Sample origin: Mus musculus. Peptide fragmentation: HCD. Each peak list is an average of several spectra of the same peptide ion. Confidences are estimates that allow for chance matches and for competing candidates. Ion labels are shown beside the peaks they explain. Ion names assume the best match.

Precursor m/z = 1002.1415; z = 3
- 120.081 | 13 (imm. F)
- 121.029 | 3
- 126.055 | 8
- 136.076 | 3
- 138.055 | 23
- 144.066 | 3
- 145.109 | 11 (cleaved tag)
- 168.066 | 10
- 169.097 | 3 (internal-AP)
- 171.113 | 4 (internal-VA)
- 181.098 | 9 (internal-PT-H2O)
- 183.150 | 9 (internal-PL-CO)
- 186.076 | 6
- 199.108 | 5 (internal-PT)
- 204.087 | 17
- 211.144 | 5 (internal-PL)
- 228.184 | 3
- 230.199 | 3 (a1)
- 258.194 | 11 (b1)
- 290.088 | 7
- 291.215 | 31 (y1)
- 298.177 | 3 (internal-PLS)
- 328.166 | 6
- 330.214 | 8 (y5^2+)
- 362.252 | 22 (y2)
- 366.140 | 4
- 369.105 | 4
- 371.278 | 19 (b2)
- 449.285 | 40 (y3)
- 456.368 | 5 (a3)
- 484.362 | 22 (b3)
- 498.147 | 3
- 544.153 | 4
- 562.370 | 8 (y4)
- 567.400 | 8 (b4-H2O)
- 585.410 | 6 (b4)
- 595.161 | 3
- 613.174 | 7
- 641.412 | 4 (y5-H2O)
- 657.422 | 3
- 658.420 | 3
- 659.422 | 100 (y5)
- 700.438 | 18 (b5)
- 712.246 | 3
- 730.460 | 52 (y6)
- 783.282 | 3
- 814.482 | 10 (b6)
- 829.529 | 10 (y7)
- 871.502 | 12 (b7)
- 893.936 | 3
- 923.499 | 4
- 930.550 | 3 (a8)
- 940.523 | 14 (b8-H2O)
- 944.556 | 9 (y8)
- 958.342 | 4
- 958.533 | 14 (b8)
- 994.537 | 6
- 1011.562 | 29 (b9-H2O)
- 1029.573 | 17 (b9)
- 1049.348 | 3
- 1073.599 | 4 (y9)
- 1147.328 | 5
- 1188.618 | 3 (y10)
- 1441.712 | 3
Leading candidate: [+144.1021]-LILTDNGSAPTFC[+57.0215]S[+79.9663]DDEDVAPLSAK[+144.1021] - likely, 65%; or [+144.1021]-LILTDNGSAPT[+79.9663]FC[+57.0215]SDDEDVAPLSAK[+144.1021] - unlikely, 35%
Localization is not certain.
Protein: Protein FAM193A (Fam193a, Q8CGI1) | Location: 280-304